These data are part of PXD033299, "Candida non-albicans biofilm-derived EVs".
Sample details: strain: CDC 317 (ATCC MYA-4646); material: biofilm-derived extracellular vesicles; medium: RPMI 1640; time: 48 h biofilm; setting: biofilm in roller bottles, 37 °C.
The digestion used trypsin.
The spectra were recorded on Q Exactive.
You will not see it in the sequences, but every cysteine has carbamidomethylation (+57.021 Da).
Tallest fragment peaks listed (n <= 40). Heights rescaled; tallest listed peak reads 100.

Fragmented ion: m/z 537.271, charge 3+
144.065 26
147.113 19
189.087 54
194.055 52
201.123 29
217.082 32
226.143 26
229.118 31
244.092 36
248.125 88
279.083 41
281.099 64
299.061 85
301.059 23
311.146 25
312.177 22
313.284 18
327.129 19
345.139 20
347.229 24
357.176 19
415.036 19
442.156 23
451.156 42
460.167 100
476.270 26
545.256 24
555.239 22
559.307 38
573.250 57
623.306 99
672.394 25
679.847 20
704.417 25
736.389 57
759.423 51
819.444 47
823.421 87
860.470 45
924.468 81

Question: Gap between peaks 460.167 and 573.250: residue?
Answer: Observed 113.083, residue mass 113.084, matched to leucine or isoleucine (L/I).

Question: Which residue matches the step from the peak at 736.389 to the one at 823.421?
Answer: Gap of 87.032 observed, consistent with residue mass 87.032 for serine (S).

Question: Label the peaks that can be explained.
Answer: y1 = 147.11 | y3 = 347.23 | y4 = 476.27 | y5 = 623.31 | y6 = 736.39 | y7 = 823.42 | y8 = 924.47 | b2 = 217.08 | b3 = 345.14 | b4 = 460.17 | b5 = 573.25 | y5-CH4SO = 559.31 | y6-CH4SO = 672.39 | y7-CH4SO = 759.42 | y8-CH4SO = 860.47 | b3-H2O = 327.13 | b4-H2O = 442.16 | b5-H2O = 555.24 | a2 = 189.09 | a5 = 545.26 | int. SL = 201.12 | int. DI = 229.12 | int. QD = 244.09 | int. QDI = 357.18

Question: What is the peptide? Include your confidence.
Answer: {"DTQDILTSLM[+15.9949]ESLK": "99%"}